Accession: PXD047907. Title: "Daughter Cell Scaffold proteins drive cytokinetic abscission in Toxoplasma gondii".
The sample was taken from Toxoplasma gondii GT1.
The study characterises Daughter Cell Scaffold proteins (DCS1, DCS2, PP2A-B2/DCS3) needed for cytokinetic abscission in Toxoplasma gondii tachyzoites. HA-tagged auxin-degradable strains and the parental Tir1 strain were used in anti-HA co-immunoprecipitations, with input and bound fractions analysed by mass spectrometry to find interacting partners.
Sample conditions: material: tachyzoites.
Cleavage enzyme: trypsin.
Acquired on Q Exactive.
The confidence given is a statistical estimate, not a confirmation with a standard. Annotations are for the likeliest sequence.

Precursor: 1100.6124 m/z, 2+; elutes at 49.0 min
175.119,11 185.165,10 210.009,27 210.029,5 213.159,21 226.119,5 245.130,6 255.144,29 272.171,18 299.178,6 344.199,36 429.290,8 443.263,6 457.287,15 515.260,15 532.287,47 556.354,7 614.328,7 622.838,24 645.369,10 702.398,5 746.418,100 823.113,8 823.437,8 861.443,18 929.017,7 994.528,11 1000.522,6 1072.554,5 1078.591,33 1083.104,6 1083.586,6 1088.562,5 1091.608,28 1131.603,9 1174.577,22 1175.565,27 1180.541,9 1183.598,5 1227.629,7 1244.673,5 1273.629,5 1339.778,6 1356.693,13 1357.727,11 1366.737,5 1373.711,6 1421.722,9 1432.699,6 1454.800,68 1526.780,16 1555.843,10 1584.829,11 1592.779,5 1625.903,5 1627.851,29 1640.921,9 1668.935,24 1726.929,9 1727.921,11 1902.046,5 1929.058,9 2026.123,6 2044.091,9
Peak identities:
ion	m/z
y1 +R	175.119
y2 +P	272.171
y4 +PY	532.287
y5 +I	645.369
y6 +T	746.418
y7 +D	861.443
y10 +NIR	1244.673
y10^2	622.838
y11 +E	1373.711
y16^2	929.017
y17^2 +M	994.528
b2 +LV	213.159
b3 +M	344.199
b4 +L	457.287
b5 +V	556.354
b12	1339.778
b13 +D	1454.800
b14 +T	1555.843
b15 +I	1668.935
b17 +PY	1929.058
b18 +P	2026.123
y2-17	255.144
y4-17	515.260
y8-17	1000.522
y10-17	1227.629
y10-17^2	614.328
y11-17	1356.693
y13-17	1526.780
y14-17	1627.851
y15-17	1726.929
a2	185.165
a4	429.290
precursor-18^2	1091.608
internal ML	245.130
y15-17 iso1	1727.921
Peptide call: LVMLVTGIENIRDTIPYPR
P(correct): 99%
Modifications: none
Chemical formula: C99H166N26O28S
Error: +0.8 ppm
Intensity explained: 70%
Backbone bonds with an ion: 12 of 18
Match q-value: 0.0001
Protein: asparagine--tRNA ligase (TGGT1_270510, S7WKJ0)
Protein positions: 651-669
Species: Toxoplasma gondii
Observed mass: 2199.210 Da
Order not shown by the fragments: L1-V2, T6-I8, N10-R12, P16-Y17